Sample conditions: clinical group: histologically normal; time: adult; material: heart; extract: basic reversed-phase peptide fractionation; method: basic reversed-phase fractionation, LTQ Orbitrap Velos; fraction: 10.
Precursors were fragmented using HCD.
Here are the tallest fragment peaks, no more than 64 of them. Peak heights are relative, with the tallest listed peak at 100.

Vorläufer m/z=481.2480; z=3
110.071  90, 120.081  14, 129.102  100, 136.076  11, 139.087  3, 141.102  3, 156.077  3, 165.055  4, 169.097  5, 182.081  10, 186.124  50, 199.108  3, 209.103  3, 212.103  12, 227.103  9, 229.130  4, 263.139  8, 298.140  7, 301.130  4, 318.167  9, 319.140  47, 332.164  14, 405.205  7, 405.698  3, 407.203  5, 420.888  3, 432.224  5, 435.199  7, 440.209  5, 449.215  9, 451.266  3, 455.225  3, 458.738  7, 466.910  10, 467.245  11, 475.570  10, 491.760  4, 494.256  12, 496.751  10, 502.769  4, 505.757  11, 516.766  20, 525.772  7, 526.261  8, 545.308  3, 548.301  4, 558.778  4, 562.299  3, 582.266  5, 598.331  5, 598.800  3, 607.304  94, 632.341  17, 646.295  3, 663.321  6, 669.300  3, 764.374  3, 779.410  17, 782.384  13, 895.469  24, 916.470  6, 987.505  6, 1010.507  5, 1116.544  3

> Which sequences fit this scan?
[+43.0058]-GKPEAHFSLIHY [0.99]

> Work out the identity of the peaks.
immonium H 110.071; immonium F 120.081; immonium Y 136.076; y1 182.081; int(PE-CO) 199.108; int(AH) 209.103; b2-NH3 212.103; int(PE) 227.103; b2 229.130; int(PEA) 298.140; y2-H2O 301.130; y2 319.140; b6++ 332.164; y10+++ 405.205; b7++ 405.698; y3 432.224; int(PEAH) 435.199; b8-H2O++ 440.209; b8++ 449.215; int(SLIH) 451.266; b4 455.225; y7++ 458.738; p-NH3+++ 475.570; y8++ 494.256; b9-H2O++ 496.751; b9++ 505.757; b5 526.261; y4 545.308; y9++ 558.778; b10++ 562.299; int(PEAHF) 582.266; y10++ 607.304; y5 632.341; b6-NH3 646.295; b6 663.321; int(PEAHFS) 669.300; y6 779.410; y7 916.470; y8 987.505; b9 1010.507; y9 1116.544